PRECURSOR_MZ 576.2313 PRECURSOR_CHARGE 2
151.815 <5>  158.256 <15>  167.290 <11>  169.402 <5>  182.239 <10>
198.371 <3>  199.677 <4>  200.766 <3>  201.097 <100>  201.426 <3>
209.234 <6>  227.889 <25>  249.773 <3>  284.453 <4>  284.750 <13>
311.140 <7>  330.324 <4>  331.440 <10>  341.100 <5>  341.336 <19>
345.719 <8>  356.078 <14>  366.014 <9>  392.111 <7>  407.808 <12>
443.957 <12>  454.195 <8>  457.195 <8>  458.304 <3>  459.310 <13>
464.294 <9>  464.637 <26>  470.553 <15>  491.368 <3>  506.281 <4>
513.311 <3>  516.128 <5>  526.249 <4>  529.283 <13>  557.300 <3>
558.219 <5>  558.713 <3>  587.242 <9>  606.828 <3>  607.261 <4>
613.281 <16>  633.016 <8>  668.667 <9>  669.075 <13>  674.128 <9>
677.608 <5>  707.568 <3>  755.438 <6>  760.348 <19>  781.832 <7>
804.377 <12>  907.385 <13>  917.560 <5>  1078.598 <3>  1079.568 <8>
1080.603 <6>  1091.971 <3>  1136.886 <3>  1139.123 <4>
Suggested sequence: DEM(+15.99)FSDTYK
Certainty: likely, 65%
Runners-up: something else, long shot, 35%
Peak annotations:
b3: 392.11
y7^2+: 454.20
y4: 526.25
y5: 613.28
y6: 760.35
y7: 907.39

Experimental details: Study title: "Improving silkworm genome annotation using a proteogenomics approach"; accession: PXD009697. Species sampled: Bombyx mori. Digestion of the proteins employed trypsin. The mass spectrometer used for acquisition was LTQ Orbitrap.